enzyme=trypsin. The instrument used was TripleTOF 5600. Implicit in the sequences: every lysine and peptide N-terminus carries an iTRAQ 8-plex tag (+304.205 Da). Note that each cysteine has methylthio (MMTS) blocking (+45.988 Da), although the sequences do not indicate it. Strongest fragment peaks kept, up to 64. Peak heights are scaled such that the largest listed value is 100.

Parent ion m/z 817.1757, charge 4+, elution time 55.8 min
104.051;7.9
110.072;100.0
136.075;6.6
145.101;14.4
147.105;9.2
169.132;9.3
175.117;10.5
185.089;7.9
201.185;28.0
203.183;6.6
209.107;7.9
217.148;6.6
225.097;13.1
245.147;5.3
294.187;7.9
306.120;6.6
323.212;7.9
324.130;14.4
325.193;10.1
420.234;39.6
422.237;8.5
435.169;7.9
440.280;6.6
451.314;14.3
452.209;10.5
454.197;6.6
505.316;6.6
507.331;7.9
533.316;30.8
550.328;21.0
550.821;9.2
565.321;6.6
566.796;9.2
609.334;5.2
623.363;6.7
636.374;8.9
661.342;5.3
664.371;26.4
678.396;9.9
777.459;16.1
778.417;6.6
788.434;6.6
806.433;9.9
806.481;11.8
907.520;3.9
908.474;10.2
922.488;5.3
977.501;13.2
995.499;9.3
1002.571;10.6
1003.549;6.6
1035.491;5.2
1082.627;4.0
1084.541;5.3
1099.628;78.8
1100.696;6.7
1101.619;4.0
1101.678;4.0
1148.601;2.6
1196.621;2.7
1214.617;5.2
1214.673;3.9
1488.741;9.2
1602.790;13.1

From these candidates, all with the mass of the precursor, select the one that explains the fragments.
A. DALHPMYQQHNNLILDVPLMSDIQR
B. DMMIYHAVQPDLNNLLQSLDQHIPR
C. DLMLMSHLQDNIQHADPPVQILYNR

C, that is, DLMLMSHLQDNIQHADPPVQILYNR. A count of matched b and y ions gives 4 for A, 2 for B and 14 for C.

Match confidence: high
Ion assignments:
imm. M: 104.05
imm. H: 110.07
imm. Y: 136.08
y(1): 175.12
internal SH: 225.10
internal HAD: 324.13
b(1): 420.23
internal PPVQ: 422.24
b(2): 533.32
b(7)^2: 566.80
a(3): 636.37
b(3): 664.37
y(5): 678.40
b(4): 777.46
b(5): 908.47
b(13)^2: 922.49
b(6)-H2O: 977.50
y(8): 1002.57
y(9): 1099.63
y(10)-H2O: 1196.62
y(10): 1214.67
b(10): 1488.74
b(11): 1602.79